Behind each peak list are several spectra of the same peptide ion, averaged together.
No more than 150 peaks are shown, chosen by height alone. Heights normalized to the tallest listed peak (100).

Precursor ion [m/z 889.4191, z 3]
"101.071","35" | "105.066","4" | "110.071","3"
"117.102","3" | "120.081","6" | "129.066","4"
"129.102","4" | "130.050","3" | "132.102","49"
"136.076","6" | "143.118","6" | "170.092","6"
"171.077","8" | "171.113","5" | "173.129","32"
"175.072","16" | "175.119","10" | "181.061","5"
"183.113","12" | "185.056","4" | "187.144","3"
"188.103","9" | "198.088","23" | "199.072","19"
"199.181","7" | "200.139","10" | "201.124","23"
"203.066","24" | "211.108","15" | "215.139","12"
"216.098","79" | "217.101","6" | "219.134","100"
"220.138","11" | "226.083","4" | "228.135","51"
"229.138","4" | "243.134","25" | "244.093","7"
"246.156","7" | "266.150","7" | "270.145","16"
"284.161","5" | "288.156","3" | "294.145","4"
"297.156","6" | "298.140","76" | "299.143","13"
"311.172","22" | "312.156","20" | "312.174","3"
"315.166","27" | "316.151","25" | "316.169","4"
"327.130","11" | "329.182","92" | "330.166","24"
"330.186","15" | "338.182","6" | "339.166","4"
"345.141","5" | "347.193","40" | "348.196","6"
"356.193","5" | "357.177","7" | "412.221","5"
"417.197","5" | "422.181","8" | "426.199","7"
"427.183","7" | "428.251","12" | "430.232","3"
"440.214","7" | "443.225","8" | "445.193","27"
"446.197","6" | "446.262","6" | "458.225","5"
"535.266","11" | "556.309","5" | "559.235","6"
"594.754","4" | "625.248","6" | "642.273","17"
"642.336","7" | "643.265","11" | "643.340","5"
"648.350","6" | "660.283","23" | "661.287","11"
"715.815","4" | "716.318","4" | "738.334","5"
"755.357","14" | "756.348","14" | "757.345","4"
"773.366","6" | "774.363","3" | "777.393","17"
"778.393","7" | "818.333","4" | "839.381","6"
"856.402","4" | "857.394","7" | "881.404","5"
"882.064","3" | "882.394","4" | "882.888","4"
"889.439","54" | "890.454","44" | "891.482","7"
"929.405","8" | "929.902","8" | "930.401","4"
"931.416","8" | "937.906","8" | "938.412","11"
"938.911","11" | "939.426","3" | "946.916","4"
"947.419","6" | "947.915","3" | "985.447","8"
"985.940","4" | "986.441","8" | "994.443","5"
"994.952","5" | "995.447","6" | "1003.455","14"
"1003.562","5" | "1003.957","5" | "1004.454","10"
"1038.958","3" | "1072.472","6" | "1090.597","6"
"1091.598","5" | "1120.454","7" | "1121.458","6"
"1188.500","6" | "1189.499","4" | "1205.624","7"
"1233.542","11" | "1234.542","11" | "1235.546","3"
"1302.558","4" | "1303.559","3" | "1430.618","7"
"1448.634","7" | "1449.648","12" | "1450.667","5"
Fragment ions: 132.102 y1, 219.134 y2, 347.193 y3, 446.262 y4, 203.066 b2, 316.151 b3, 445.193 b4, 559.235 b5, 660.283 b6, 773.366 b7, 1003.455 b9, 946.916 b17(2+), 201.124 y2-18, 329.182 y3-18, 330.166 y3-17, 428.251 y4-18, 556.309 y5-18, 185.056 b2-18, 298.140 b3-18, 427.183 b4-18, 642.273 b6-18, 643.265 b6-17, 755.357 b7-18, 756.348 b7-17, 856.402 b8-18, 857.394 b8-17, 985.447 b9-18, 1072.472 b10-18, 937.906 b17-18(2+), 994.443 b18-18(2+), 175.072 a2, 288.156 a3, 417.197 a4, 187.144 int TL-28, 188.103 int NT-28, 198.088 int NT-18, 200.139 int QV-28, 215.139 int TL, 216.098 int NT, 226.083 int EN-18, 228.135 int QV, 243.134 int LE, 244.093 int EN, 297.156 int SQV-18, 315.166 int SQV, 327.130 int ENT-18, 339.166 int LEN-18, 345.141 int ENT, 356.193 int QVQ, 357.177 int LEN, 430.232 int NTLT, 443.225 int SQVQ, 458.225 int LENT, 101.071 Imm-Q, 110.071 Imm-H, 136.076 Imm-Y, 217.101 int NT isotope, 220.138 y2 isotope, 229.138 int QV isotope, 299.143 b3-18 isotope, 316.169 int SQV isotope, 330.186 y3-18 isotope, 348.196 y3 isotope, 446.197 b4 isotope, 661.287 b6 isotope, 757.345 b7-17 isotope, 774.363 b7 isotope, 938.412 b17-18(2+) isotope, 938.911 b17-18(2+) 2nd isotope, 939.426 b17-18(2+) 3rd isotope, 947.419 b17(2+) isotope, 947.915 b17(2+) 2nd isotope, 986.441 b9-18 isotope, 994.952 b18-18(2+) isotope, 995.447 b18-18(2+) 2nd isotope, 1004.454 b9 isotope
Best candidate: DSLENTLTESEAHYSSQLSQVQSL (near certain, 99%)
PTMs: none; Elemental formula: C111H176N30O46; Theoretical neutral mass: 2665.2355 Da; From protein: Keratin, type I cuticular Ha4 (KRT34, O76011); Location: 294-317; Species: Homo sapiens; Residues whose order the peaks leave open: D1-S2, T8-E9, S10-Q17, L18-Q20

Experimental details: Source organism: Homo sapiens. The fragmentation method was HCD.